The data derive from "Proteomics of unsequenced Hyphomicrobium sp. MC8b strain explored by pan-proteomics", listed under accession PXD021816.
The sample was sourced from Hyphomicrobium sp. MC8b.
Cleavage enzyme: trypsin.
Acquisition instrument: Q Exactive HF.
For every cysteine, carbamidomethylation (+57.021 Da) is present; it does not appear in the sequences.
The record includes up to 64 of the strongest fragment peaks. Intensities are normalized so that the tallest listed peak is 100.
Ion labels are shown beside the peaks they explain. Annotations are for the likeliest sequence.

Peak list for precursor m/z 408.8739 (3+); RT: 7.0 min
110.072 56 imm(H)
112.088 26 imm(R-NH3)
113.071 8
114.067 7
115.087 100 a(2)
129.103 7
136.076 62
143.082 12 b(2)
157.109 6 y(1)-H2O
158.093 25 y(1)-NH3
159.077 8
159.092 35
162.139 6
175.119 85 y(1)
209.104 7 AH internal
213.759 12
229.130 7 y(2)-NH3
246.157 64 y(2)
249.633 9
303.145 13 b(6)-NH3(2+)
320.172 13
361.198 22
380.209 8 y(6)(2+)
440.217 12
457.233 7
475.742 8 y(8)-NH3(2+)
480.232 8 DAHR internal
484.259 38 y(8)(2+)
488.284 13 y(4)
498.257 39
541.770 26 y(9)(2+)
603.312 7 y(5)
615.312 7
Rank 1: AADAHRDLEAR
Assignment confidence: near certain
Precursor error: -0.7 ppm | Matched intensity: 67% | Cleavages seen: 7 of 10 | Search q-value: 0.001 | Protein: NADPH2:quinone reductase (SAMN04488557_0991, A0A1I7N161)